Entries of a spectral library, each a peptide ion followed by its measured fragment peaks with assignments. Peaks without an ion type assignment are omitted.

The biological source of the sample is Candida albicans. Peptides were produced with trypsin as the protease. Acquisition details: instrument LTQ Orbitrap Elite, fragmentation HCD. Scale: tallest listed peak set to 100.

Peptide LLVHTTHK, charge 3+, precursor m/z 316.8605
110.072 100 Imm-H
129.103 36 y1-H2O
130.087 23 y1-NH3
147.114 23 y1
185.166 39 internal-LV-CO
199.182 20 a2
209.141 6 internal-VH-CO
213.161 6 internal-LV
221.104 4 internal-HT-H2O
237.136 17 internal-VH
239.115 22 internal-HT
266.163 14 y2-H2O
284.173 17 y2
303.163 39 y5-H2O++
312.168 38 y5++
322.152 9 internal-HTT-H2O
340.163 11 internal-HTT
350.221 9 internal-LVH
352.698 9 y6-H2O++
361.703 10 y6++
385.222 10 y3
418.245 6 y7++
468.259 9 y4-H2O
477.223 9 internal-HTTH
486.270 23 y4
605.320 13 y5-H2O
623.330 21 y5
Confidence in the match: 0.99

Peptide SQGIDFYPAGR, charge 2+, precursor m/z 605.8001
101.072 9 Imm-Q
120.082 32 Imm-F
136.077 100 Imm-Y
175.121 10 y1
216.099 36 b2
273.121 33 b3
383.205 8 y4-NH3
400.233 29 y4
563.298 16 y5
710.365 34 y6
825.394 36 y7
995.500 39 y9
Confidence in the match: 0.99